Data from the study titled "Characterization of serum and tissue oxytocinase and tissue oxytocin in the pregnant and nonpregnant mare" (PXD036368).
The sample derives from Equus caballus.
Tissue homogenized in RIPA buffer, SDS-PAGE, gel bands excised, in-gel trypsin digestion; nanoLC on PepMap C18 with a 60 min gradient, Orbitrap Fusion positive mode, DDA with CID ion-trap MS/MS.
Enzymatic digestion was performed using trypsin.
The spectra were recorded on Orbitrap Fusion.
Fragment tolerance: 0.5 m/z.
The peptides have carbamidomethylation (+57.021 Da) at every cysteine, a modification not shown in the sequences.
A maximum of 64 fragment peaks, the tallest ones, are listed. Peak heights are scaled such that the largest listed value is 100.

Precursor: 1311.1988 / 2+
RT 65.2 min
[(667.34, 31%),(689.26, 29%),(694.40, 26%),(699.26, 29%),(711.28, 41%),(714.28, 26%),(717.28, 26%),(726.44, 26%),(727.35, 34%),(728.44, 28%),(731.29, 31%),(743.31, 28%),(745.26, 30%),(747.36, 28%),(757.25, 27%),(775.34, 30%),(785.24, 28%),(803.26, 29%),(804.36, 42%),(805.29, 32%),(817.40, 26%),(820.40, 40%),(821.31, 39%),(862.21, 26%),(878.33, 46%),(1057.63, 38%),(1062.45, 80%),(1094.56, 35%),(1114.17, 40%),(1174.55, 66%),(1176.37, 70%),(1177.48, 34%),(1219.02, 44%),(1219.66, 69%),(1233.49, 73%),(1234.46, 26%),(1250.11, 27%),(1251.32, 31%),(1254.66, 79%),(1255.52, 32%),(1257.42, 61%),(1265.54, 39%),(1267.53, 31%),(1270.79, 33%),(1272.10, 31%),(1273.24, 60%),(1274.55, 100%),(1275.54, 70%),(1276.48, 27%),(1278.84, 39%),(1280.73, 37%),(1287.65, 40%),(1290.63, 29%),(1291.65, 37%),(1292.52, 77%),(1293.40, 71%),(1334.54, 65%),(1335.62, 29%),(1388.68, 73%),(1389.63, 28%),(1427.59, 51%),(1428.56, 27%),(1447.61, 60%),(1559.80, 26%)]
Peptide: [Acetyl]-AAPLLPLSQQILTGNPLYESYYK
Match probability: 99%
Other contenders: none
Molecular formula: C123H189N27O36; Monoisotopic mass: 2620.3789 Da; Mass error: +1.6 ppm; Organism: Equus caballus; Neutral mass: 2620.383 Da
Peak identities: y8 = 1062.45, y22++ = 1254.66, b13 = 1388.68, y10 = 1233.49, y9 = 1176.37, b11 = 1174.55, y11 = 1334.54, y12 = 1447.61, y21++ = 1219.02, y19++ = 1114.17, b12 = 1287.65, y18++ = 1057.63, y9 13C = 1177.48, y5 = 689.26, y11 13C = 1335.62, b13 13C = 1389.63, b15 = 1559.80, y10 13C = 1234.46